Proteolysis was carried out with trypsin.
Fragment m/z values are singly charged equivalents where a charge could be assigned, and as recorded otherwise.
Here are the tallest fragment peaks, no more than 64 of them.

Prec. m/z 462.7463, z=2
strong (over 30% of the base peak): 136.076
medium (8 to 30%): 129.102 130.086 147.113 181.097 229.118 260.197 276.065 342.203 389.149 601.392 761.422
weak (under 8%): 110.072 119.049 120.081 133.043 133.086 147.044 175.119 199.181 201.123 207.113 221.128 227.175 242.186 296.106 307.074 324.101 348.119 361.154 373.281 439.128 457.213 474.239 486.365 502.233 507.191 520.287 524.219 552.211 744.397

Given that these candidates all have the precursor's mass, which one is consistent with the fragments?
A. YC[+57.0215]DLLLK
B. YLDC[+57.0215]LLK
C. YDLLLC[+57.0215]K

A, that is, YC[+57.0215]DLLLK. b and y ions matched in the spectrum: 9 for A, 5 for B and 2 for C.

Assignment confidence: 99%
What each peak is:
imm. Y	136.076
internal-C[+57.0215]DL	389.149
y1+	147.113
y6+	761.422
y2+	260.197
internal-C[+57.0215]D	276.065
y1-NH3+	130.086
internal-DLL	342.203
y1-H2O+	129.102
internal-DL	229.118
y5+	601.392
internal-C[+57.0215]DLL	502.233
b3+	439.128
y3+	373.281
y4+	486.365
internal-LL	227.175
imm. C(cam)	133.043
b2+	324.101
internal-LL-CO	199.181
internal-DL-CO	201.123
y2-H2O+	242.186
b4+	552.211
a4+	524.219
y6-NH3+	744.397
a2+	296.106